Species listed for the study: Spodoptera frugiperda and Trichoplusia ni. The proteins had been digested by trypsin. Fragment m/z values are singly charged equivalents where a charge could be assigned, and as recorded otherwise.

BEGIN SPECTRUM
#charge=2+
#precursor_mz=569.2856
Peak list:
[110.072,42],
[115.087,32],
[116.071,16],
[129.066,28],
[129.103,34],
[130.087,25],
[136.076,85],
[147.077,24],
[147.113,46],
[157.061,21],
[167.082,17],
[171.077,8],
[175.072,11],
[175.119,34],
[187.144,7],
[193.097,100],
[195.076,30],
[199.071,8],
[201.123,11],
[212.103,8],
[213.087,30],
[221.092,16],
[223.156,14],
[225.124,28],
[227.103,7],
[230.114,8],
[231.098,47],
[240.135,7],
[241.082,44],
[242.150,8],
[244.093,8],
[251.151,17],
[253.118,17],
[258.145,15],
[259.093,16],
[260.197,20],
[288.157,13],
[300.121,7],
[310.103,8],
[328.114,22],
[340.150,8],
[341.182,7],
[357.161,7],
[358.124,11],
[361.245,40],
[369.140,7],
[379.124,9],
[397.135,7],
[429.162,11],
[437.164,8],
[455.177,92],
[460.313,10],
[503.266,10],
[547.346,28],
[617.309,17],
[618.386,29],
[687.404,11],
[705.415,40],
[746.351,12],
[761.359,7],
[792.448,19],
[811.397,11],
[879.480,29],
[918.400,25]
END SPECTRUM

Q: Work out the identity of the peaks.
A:
147.113	y1 +K
260.197	y2 +L
361.245	y3 +T
460.313	y4 +V
547.346	y5 +S
618.386	y6 +A
705.415	y7 +S
792.448	y8 +S
879.480	y9 +S
259.093	b2 +EE
129.103	y1-H2O
130.087	y1-NH3
687.404	y7-H2O
241.082	b2-H2O
328.114	b3-H2O
231.098	a2
240.135	internal ASV-H2O
258.145	internal ASV
288.157	internal SVT

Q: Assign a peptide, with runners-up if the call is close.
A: EESSSASVTLK (99%)

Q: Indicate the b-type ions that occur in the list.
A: b2.

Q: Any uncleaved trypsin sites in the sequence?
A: It has none.

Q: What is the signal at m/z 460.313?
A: The peak at m/z 460.313 is the ion y4, which here means the last 4 residues (VTLK), charge 1+.

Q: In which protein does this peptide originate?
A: Titin-like (LOC118263722, A0A9R0F3B0, Spodoptera frugiperda), residues 1072 to 1082; number of other genes with the same peptide: 1.